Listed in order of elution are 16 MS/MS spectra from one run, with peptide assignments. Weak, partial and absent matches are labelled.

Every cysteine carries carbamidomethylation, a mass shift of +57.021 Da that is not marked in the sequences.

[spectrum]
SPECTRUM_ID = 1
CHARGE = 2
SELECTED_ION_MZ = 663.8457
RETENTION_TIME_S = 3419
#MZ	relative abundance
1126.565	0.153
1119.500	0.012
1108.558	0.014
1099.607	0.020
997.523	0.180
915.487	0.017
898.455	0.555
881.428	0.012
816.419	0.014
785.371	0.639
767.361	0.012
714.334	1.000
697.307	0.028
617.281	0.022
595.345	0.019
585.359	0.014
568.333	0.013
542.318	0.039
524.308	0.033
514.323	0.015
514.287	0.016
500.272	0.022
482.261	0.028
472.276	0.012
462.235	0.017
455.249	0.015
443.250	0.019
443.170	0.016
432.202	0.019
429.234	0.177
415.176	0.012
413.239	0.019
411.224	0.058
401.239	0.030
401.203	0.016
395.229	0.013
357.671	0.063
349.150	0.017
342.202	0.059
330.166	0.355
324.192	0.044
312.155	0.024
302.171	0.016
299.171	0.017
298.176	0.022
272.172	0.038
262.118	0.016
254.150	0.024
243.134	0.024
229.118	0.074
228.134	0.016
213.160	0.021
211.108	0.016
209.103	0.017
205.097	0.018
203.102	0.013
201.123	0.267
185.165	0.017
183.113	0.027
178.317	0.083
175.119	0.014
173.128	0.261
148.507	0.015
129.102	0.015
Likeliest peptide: SIEVLAPNACPR [0.99]
Bond coverage: 9 of 11
Ions assigned: a2 173.13, y1 175.12, b2-H2O 183.11, int. VL-CO 185.17, b2 201.12, int. EV-H2O 211.11, int. VL 213.16, int. EV 229.12, int. IE 243.13, y2 272.17, a3 302.17, b3-H2O 312.16, int. IEV-H2O 324.19, b3 330.17, int. IEV 342.20, y6++ 357.67, a4 401.24, b4-H2O 411.22, int. EVLA 413.24, y3-NH3 415.18, b4 429.23, y3 432.20, int. PNAC 443.17, a5 514.32, b5-H2O 524.31, b5 542.32, b6-H2O 595.35, y5 617.28, y6-NH3 697.31, y6 714.33, y7 785.37, y8-NH3 881.43, y8 898.46, y9 997.52, y10-H2O 1108.56, y10 1126.57

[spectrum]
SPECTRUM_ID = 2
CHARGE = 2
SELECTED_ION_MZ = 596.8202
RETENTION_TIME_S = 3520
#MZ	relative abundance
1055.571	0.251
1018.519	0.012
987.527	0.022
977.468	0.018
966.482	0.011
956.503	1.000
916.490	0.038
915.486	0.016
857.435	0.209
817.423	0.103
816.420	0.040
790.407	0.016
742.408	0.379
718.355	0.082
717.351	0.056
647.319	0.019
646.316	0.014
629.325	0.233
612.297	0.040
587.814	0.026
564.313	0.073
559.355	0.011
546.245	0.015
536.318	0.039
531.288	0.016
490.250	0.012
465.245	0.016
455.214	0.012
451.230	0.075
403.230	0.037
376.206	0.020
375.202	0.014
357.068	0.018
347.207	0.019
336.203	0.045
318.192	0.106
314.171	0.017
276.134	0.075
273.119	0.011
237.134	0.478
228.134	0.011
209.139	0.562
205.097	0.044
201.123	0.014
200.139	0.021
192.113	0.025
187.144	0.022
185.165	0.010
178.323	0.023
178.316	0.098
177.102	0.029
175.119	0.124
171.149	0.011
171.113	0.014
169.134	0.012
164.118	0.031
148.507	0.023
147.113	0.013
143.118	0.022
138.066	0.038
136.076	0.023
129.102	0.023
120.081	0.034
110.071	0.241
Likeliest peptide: HVVDIPELDR [0.99]
Bond coverage: 7 of 9
Ions assigned: imm(H) 110.07, y1 175.12, a2 209.14, b2 237.13, y2-NH3 273.12, int. VVD 314.17, b3-H2O 318.19, b3 336.20, y3 403.23, b4 451.23, int. DIPE 455.21, a5 536.32, b5 564.31, prec-H2O++ 587.81, y5-NH3 612.30, y5 629.33, y6 742.41, b7 790.41, y7 857.44, y8 956.50, b9 1018.52, y9 1055.57

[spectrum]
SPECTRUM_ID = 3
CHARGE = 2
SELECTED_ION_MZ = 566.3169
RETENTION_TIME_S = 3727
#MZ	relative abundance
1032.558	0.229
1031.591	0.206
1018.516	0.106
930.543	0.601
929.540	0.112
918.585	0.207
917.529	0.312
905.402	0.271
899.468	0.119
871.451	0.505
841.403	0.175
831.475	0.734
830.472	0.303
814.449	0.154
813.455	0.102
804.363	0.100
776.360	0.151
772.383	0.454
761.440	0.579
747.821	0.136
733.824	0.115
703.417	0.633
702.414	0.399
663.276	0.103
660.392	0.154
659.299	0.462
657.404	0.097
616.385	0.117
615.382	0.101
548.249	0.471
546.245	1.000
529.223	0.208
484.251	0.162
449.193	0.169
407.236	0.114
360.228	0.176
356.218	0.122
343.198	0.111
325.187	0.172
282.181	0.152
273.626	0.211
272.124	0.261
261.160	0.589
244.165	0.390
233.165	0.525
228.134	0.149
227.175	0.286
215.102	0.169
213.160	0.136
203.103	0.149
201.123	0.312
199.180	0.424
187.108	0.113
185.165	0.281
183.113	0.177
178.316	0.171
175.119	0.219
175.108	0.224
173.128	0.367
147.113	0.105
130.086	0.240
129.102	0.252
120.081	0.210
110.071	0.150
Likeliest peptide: VDGVTGTLELK [0.90]
Bond coverage: 6 of 10
Ions assigned: y1-H2O 129.10, y1-NH3 130.09, y1 147.11, a2 187.11, b2 215.10, b3 272.12, y6 660.39, y7 761.44, y9 917.53, y10 1032.56

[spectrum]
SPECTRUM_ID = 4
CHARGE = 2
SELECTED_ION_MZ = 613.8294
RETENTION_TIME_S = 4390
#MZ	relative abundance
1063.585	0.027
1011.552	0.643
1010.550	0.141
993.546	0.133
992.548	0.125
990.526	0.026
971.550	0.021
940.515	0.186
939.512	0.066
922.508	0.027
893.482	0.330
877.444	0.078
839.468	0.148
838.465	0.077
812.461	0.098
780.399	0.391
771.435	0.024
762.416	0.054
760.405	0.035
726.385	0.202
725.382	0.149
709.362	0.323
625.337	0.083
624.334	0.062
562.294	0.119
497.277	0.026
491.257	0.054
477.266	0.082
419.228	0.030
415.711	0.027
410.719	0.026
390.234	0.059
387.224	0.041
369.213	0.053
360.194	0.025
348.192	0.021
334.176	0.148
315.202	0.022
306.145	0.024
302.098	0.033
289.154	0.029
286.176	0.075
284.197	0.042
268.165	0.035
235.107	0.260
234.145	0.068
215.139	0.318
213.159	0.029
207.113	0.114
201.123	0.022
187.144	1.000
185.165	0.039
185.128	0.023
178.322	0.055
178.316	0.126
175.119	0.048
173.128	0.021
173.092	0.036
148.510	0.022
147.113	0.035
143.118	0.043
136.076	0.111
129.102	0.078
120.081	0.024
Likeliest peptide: YAVLAFASQTR [0.99]
Bond coverage: 8 of 10
Ions assigned: imm(F) 120.08, imm(Y) 136.08, y1 175.12, a2 207.11, b2 235.11, int. AVL 284.20, int. FAS 306.15, b3 334.18, y4 491.26, y5 562.29, y6 709.36, y7 780.40, y8 893.48, y9 992.55, y9 isotope 993.55, y10 1063.59
Another precursor seems to contribute: TIATLTFSGVSK, charge 2, m/z 612.85; its peaks: y1 147.11, b2 215.14, y2 234.15, b3 286.18, b4 387.22, y4 390.23, y5 477.27, y6 624.33, y7 725.38, y8 838.47, y9 939.51, y10 1010.55

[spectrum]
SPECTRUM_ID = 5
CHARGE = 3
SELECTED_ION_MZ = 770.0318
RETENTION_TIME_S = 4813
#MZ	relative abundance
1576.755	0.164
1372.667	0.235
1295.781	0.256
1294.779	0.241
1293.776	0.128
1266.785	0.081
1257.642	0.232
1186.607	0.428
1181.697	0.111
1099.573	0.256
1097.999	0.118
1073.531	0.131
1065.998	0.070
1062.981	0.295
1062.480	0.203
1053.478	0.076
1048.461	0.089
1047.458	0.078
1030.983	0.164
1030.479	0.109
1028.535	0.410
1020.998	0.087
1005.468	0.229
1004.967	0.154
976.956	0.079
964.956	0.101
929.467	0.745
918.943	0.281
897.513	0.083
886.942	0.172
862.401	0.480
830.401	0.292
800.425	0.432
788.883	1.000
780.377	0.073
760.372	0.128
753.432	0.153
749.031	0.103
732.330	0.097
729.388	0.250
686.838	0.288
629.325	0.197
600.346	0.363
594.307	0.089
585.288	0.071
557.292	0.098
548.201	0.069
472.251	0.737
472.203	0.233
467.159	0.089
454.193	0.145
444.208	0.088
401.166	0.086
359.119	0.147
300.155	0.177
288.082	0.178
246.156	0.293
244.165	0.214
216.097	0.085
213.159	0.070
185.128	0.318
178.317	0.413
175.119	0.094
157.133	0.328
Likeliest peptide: IADGDLM[Oxidation]GFDASAVEAEKPEAR [0.99]
Bond coverage: 19 of 21
Ions assigned: a2 157.13, y1 175.12, b2 185.13, y2 246.16, int. DGD 288.08, b3 300.16, int. ADGD 359.12, int. DGDL 401.17, a5 444.21, b5-H2O 454.19, int. M[Oxidation]GFD 467.16, b5 472.20, y4 472.25, a6 557.29, b6 585.29, y5 600.35, y12++ 629.33, y13++ 686.84, y6 729.39, b7 732.33, y14++ 760.37, y15++ 788.88, y7 800.43, y16-CH4SO++ 830.40, y16++ 862.40, y17-CH4SO++ 886.94, y17++ 918.94, y8 929.47, y19++ 1004.97, y19++ isotope 1005.47, y9 1028.54, y20-CH4SO++ 1030.48, y20-CH4SO++ isotope 1030.98, y20-H2O++ 1053.48, y20++ 1062.48, y20++ isotope 1062.98, y21-CH4SO++ 1066.00, y21++ 1098.00, y10 1099.57, y11 1186.61, y12 1257.64, y13 1372.67, y15 1576.76

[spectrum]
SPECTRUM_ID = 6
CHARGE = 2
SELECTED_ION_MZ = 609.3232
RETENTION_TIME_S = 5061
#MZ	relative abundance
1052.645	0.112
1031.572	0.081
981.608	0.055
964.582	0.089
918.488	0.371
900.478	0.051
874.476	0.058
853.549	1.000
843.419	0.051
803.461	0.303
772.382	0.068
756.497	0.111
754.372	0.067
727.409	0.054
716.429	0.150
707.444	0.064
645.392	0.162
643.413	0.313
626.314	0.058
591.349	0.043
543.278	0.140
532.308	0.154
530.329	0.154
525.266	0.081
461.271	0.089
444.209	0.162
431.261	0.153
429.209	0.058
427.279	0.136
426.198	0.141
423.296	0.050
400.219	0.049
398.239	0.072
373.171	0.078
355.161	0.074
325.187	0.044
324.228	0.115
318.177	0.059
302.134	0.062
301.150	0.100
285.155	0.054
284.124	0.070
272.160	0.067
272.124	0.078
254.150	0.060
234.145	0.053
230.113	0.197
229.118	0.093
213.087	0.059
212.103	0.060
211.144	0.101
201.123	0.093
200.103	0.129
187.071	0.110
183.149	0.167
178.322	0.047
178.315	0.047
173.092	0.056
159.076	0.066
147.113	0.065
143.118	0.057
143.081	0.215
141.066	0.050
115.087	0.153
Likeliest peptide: ADLDSALANLSK [0.99]
Bond coverage: 9 of 11
Ions assigned: y1 147.11, a2 159.08, b2 187.07, y2 234.15, a3 272.16, y4 461.27, y5 532.31, y6 645.39, y7 716.43, y8 803.46, y9-H2O 900.48, y9 918.49, y10 1031.57

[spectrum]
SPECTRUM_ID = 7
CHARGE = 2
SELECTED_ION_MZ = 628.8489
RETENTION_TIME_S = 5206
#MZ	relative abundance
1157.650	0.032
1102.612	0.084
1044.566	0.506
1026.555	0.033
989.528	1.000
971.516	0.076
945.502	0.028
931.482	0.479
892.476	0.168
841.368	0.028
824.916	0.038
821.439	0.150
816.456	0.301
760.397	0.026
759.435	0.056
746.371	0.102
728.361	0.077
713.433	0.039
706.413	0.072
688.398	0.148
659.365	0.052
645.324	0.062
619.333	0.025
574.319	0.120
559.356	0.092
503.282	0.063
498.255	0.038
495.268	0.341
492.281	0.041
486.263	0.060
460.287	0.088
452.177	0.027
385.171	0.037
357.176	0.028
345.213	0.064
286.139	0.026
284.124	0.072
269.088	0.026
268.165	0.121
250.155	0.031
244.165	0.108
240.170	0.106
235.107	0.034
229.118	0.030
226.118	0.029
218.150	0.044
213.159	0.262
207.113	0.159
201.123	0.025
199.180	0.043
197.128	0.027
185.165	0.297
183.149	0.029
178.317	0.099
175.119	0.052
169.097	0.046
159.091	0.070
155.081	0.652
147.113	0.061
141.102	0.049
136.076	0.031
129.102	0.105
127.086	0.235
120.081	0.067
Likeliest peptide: GPLPADTLFTPK [0.99]
Bond coverage: 9 of 11
Ions assigned: imm(F) 120.08, a2 127.09, y1-H2O 129.10, int. PA-CO 141.10, y1 147.11, b2 155.08, int. PA 169.10, a3 240.17, y2 244.17, b3-H2O 250.16, b3 268.17, int. PAD 284.12, y3 345.21, int. PADT 385.17, y9-H2O++ 486.26, y4 492.28, y9++ 495.27, int. PADTL 498.26, int. PADTLF 645.32, y6-H2O 688.40, y6 706.41, y7 821.44, y8 892.48, y9-H2O 971.52, y9 989.53, y10 1102.61

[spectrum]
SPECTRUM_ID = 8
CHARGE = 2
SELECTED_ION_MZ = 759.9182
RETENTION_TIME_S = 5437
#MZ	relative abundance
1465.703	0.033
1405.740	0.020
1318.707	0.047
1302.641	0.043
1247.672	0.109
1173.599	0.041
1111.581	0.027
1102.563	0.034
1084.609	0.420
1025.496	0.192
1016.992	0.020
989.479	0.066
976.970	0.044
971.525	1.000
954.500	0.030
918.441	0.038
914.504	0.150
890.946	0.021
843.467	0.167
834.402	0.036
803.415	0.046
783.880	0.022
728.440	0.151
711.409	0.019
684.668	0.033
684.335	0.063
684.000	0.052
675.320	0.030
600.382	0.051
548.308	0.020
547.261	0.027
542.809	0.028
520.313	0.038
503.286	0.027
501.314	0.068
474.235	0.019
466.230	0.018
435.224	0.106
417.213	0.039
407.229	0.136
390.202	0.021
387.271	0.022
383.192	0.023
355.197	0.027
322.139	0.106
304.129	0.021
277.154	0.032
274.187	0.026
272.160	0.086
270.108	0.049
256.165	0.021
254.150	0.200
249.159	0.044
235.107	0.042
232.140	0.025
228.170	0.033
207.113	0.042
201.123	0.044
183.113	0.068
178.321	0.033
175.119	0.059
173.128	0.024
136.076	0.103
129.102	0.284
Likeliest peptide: LSAYLGADQVNLVR [0.99]
Bond coverage: 13 of 13
Ions assigned: imm(Y) 136.08, a2 173.13, y1 175.12, b2-H2O 183.11, b2 201.12, int. AY-CO 207.11, int. AY 235.11, int. YL-CO 249.16, b3-H2O 254.15, b3 272.16, y2 274.19, int. YL 277.15, int. SAY-H2O 304.13, int. SAY 322.14, y3 387.27, a4 407.23, b4-H2O 417.21, b4 435.22, y4 501.31, a5 520.31, y10++ 542.81, b5 548.31, y5 600.38, y6-NH3 711.41, y6 728.44, y7 843.47, y8 914.50, y9-NH3 954.50, y9 971.53, y10 1084.61, y11 1247.67, y12 1318.71, y13 1405.74

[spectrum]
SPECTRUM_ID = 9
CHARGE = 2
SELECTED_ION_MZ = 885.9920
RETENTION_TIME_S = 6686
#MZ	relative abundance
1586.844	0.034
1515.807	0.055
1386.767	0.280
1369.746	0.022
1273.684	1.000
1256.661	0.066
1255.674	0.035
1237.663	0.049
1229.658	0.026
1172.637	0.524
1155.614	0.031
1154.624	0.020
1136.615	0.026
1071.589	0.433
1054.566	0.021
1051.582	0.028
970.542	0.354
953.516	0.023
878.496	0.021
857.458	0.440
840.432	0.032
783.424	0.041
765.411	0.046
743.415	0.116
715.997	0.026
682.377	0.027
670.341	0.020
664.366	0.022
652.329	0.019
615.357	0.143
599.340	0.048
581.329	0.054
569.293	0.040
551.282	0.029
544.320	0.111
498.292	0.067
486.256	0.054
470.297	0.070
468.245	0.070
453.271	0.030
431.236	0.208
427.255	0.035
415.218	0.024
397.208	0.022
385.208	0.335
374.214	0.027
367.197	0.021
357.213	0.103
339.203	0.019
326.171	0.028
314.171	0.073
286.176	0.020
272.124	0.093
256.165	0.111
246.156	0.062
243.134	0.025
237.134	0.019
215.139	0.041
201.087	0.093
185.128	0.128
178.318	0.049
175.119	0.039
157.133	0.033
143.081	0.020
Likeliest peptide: LAAEITTTLNQALGQAR [0.99]
Bond coverage: 15 of 16
Ions assigned: int. AA 143.08, a2 157.13, y1 175.12, b2 185.13, int. AE 201.09, int. IT 215.14, int. EI 243.13, y2 246.16, b3 256.17, int. AAE 272.12, int. AEI 314.17, a4 357.21, b4-H2O 367.20, y3 374.21, b4 385.21, int. AEIT 415.22, y4 431.24, a5 470.30, b5 498.29, y5 544.32, b6-H2O 581.33, b6 599.34, y6 615.36, b7-H2O 682.38, y7 743.42, b8-H2O 783.42, y8-NH3 840.43, y8 857.46, y9-NH3 953.52, y9 970.54, y10-NH3 1054.57, y10 1071.59, y11-H2O 1154.62, y11-NH3 1155.61, y11 1172.64, y12-H2O 1255.67, y12-NH3 1256.66, y12 1273.68, y13-NH3 1369.75, y13 1386.77, y14 1515.81, y15 1586.84

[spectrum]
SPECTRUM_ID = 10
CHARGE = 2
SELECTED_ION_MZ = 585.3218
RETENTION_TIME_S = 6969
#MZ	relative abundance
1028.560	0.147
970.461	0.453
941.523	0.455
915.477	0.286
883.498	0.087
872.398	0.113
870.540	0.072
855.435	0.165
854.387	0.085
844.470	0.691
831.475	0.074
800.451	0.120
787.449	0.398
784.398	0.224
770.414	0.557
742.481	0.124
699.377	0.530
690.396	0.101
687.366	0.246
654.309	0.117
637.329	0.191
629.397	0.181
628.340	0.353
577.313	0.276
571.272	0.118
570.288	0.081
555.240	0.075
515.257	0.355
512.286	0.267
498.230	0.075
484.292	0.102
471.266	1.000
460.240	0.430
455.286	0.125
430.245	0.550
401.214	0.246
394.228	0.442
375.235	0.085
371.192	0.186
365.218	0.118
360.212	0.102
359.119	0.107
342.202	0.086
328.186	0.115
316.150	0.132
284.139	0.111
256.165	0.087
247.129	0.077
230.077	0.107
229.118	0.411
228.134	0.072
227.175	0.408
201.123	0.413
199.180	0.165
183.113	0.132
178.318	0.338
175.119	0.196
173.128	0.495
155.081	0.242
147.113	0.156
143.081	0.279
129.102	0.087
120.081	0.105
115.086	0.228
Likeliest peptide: LDPGPLFPWK [0.99]
Bond coverage: 7 of 9
Ions assigned: imm(F) 120.08, y1-H2O 129.10, y1 147.11, a2 201.12, b2 229.12, int. PGPL 365.22, y6++ 394.23, y3 430.25, y8++ 471.27, int. PGPLF 512.29, y4 577.31, y5 690.40, y6 787.45, y7 844.47, y8 941.52
Another precursor seems to contribute: NDELTVAEIAALNPER, charge 3, m/z 585.64; its peaks: y1 175.12, b2 230.08, b3 359.12, y3 401.21, y4 515.26, y5 628.34, y6 699.38, y7 770.41, b8 872.40, y8 883.50

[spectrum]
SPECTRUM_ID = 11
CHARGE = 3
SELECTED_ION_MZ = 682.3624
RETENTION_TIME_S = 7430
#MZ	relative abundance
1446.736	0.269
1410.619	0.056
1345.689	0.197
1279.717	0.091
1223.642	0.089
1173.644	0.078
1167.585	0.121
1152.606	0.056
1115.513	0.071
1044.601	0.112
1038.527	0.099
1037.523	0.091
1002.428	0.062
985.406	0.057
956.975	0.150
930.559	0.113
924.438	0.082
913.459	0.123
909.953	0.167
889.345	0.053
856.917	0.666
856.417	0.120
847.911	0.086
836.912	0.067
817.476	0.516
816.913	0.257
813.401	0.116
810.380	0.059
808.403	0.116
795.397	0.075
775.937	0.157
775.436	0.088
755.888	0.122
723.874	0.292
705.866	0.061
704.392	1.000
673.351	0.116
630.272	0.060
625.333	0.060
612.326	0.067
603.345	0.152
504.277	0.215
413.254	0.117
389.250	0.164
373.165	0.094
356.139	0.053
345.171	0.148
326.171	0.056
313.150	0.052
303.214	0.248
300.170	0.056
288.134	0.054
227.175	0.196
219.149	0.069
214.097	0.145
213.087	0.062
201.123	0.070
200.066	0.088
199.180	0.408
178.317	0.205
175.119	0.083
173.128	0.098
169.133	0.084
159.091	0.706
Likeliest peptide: LLWWTGDENLITVDGGKK [0.99]
Bond coverage: 12 of 17
Ions assigned: imm(W) 159.09, int. TV-CO 173.13, a2 199.18, int. TV 201.12, b2 227.18, int. WT 288.13, int. LW 300.17, int. WW-CO 345.17, int. WW 373.17, y4 389.25, b3 413.25, y5 504.28, y6 603.35, y13++ 673.35, y7 704.39, y14++ 723.87, y15-NH3++ 808.40, y15++ 816.91, y8 817.48, y16++ 909.95, y9 930.56, y10 1044.60, b9 1115.51, y11 1173.64, y13 1345.69, y14 1446.74

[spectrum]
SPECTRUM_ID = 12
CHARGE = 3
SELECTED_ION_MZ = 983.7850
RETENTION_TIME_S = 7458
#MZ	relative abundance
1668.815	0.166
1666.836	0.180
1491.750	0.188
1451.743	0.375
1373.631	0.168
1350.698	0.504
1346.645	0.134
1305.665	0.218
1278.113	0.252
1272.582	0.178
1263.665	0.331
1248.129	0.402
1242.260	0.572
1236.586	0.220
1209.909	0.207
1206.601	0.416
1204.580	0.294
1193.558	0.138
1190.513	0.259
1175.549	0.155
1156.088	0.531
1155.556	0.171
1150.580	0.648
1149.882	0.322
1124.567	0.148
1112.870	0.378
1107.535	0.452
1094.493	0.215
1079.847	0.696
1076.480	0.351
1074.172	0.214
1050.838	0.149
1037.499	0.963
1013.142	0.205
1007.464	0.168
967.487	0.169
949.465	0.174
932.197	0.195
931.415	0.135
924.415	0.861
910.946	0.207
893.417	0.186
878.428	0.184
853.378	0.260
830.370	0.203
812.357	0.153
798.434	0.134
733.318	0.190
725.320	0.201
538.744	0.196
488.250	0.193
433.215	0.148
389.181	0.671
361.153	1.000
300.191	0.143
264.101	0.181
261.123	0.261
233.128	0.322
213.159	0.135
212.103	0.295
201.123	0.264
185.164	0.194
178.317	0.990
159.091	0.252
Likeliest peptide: TCDIKDPSQNITWVTPEGAGGPTYPNM [0.90]
Bond coverage: 7 of 26
Ions assigned: imm(W) 159.09, y2 264.10, y3 361.15, b6 733.32, b7-H2O 812.36, b7 830.37, y12 1190.51, b11 1272.58, y24-H2O++ 1278.11, b12 1373.63

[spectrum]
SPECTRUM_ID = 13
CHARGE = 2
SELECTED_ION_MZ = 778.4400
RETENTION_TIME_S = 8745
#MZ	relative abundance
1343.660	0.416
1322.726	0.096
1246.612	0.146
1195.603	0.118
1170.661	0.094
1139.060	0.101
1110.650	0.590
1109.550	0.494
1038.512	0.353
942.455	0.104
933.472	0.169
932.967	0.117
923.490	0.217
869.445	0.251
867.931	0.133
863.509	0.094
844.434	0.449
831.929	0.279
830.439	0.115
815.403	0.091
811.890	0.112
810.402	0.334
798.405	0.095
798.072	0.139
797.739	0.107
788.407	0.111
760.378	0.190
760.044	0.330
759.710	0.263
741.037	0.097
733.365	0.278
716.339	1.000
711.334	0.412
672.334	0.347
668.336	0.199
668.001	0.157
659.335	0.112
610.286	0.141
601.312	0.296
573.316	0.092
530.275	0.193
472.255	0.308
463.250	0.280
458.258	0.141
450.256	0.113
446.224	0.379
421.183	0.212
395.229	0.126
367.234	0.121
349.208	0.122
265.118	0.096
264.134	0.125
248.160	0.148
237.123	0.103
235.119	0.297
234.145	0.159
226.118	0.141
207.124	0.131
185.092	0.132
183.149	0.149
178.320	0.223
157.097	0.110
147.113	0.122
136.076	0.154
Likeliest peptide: SLRDIIALLDPDSK [0.90]
Bond coverage: 4 of 13
Ions assigned: y1 147.11, y2 234.15, y4 446.22, b4 472.26, b10 1110.65, b12 1322.73

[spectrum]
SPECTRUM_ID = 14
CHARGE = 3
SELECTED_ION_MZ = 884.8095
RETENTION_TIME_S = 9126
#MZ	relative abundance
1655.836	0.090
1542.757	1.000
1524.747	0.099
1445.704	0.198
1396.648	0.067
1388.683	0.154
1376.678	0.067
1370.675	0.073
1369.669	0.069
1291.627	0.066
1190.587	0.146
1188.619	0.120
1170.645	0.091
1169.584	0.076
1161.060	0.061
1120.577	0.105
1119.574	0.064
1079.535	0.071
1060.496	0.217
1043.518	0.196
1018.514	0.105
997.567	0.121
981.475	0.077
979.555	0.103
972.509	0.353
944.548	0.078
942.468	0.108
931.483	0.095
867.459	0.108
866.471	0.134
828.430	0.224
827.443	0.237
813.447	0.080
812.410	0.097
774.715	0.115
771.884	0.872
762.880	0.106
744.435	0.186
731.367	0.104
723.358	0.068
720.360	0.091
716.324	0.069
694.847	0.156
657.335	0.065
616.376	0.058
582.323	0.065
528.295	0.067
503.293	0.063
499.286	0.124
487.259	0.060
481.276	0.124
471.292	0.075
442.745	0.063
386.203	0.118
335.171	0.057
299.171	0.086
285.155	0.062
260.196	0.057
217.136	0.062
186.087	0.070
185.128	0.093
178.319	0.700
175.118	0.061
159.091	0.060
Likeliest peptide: LAGTGVTVNAILPGPTFTDGLEHMLK [0.99]
Bond coverage: 15 of 25
Ions assigned: b2 185.13, int. NA 186.09, y2 260.20, int. VNA 285.16, int. NAI 299.17, int. TVNA 386.20, a6 471.29, b6-H2O 481.28, b6 499.29, y4 528.30, b7-H2O 582.32, y5 657.34, y12++ 694.85, y13++ 723.36, y14-H2O++ 762.88, y14++ 771.88, b9 813.45, y7 827.44, y15++ 828.43, b10-H2O 866.47, b10-NH3 867.46, y8 942.47, b11-H2O 979.56, b11 997.57, y9 1043.52, y10 1190.59, y11 1291.63, y12-H2O 1370.68, y12 1388.68, y13 1445.70, y14-H2O 1524.75, y14 1542.76, y15 1655.84

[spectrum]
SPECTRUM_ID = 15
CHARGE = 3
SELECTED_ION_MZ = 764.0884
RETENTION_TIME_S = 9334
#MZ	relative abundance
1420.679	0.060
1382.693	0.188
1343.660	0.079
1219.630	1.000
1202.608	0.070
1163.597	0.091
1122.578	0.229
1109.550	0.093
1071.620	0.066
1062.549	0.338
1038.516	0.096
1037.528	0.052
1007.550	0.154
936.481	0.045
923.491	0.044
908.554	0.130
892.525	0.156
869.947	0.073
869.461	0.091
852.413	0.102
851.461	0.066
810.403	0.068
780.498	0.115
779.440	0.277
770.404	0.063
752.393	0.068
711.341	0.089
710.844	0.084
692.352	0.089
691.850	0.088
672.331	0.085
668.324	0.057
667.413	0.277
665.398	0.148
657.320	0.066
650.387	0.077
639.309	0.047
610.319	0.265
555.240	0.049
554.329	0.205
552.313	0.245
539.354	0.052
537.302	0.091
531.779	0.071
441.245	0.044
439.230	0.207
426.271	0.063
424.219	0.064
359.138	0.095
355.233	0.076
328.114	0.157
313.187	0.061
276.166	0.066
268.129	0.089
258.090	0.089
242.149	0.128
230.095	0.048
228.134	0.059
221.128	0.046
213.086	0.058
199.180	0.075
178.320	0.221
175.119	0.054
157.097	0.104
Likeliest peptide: LLQQALLQYPDDLNLLYTR [0.75]; alternatively ILQQALLQYPDDLNLLYTR [0.25]
I/L variants: identical fragment masses.
Ions assigned for the leading candidate: y1 175.12, a2 199.18, int. PD 213.09, int. LN 228.13, int. LQ 242.15, y2 276.17, int. QAL 313.19, int. PDD 328.11, b3 355.23, int. QALL 426.27, y3 439.23, int. LQQA 441.25, b5-NH3 537.30, y4 552.31, b5 554.33, int. PDDLN 555.24, y10++ 610.32, b6-NH3 650.39, y5 665.40, b6 667.41, int. PDDLNL 668.32, y11++ 691.85, y11++ isotope 692.35, y6 779.44, b7 780.50, y7 892.53, b8 908.55, y8 1007.55, b9 1071.62, y9 1122.58, y10-NH3 1202.61, y10 1219.63, y11 1382.69

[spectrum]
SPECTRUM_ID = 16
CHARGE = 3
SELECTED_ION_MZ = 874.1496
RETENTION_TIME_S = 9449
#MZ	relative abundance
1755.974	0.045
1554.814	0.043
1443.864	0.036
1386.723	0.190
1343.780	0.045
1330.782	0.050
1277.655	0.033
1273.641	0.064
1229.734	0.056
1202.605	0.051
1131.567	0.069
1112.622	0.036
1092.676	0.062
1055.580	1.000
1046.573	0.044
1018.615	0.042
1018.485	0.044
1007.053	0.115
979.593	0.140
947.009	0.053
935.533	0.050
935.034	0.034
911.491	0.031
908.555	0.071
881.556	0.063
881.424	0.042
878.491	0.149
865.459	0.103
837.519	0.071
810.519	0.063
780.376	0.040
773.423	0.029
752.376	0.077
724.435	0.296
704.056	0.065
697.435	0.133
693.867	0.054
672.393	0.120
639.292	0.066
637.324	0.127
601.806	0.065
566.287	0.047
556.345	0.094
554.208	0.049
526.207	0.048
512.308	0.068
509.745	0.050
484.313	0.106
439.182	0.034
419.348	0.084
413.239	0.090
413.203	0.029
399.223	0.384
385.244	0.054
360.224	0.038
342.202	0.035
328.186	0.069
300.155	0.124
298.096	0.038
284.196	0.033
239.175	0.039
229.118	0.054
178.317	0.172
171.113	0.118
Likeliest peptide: HCDLLLLPLSDPLDHALPAAGLLR [0.45]; alternatively HCDLLLLPISDPLDHALPAAGLLR [0.45]
I/L variants: identical fragment masses.
Ions assigned for the leading candidate: b2 298.10, b4 526.21, b5 639.29, y13++ 672.39, y7 697.44, b6 752.38, y15++ 773.42, y8 810.52, b7 865.46, y17++ 878.49, y9 881.56, y18++ 935.03, y18++ isotope 935.53, y10 1018.62, b11 1277.66, y13 1343.78, y17 1755.97

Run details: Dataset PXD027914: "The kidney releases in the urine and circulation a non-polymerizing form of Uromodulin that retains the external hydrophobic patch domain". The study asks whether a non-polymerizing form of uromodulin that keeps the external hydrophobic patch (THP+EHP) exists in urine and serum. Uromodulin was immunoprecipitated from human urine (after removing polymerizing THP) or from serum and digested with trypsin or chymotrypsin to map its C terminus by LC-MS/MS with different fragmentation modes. Recorded for this sample: organism: Homo sapiens; method: Orbitrap Fusion Lumos, trypsin digest, EThcD. The peptides result from digestion with trypsin. Fragmentation type: HCD.